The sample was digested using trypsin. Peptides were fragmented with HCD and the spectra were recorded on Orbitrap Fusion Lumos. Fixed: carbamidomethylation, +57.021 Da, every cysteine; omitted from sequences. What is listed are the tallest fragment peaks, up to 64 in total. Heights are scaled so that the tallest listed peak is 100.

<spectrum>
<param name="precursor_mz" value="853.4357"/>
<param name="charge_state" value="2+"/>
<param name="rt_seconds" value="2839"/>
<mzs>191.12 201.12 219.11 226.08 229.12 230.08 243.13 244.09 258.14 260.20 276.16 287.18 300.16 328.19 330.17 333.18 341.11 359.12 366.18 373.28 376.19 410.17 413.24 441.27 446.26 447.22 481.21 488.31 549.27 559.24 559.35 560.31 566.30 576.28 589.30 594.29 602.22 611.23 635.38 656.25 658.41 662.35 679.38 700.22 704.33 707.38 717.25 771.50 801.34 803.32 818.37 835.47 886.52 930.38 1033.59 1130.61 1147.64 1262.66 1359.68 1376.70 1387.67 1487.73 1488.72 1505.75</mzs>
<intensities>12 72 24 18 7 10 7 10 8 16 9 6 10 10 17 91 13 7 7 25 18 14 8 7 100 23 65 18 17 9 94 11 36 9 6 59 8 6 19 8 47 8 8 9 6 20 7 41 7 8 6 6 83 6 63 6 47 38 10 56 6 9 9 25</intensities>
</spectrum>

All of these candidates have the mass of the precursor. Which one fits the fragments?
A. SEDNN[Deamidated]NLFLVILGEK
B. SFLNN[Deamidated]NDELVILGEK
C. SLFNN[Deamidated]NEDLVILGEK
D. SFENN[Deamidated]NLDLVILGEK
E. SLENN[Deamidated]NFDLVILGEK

Option E. Matched b and y ion counts: 6 for A, 6 for B, 9 for C, 7 for D and 15 for E.

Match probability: 95%
Fragment annotation: b_2+ = 201.12; internal EN-H2O = 226.08; internal DL = 229.12; internal NN[Deamidated] = 230.08; internal LE = 243.13; internal EN = 244.09; y_2-H2O+ = 258.14; y_2+ = 276.16; internal LGE = 300.16; internal DLV = 328.19; b_3+ = 330.17; y_3+ = 333.18; internal ENN[Deamidated]-H2O = 341.11; internal ENN[Deamidated] = 359.12; internal FDL = 376.19; internal ILGE = 413.24; internal DLVI = 441.27; y_4+ = 446.26; b_5+ = 559.24; y_5+ = 559.35; b_6-NH3+ = 656.25; y_6+ = 658.41; y_7+ = 771.50; b_7-NH3+ = 803.32; y_8+ = 886.52; y_9+ = 1033.59; y_10-NH3+ = 1130.61; y_10+ = 1147.64; y_11+ = 1262.66; y_12-NH3+ = 1359.68; y_12+ = 1376.70; y_13-H2O+ = 1487.73; y_13-NH3+ = 1488.72; y_13+ = 1505.75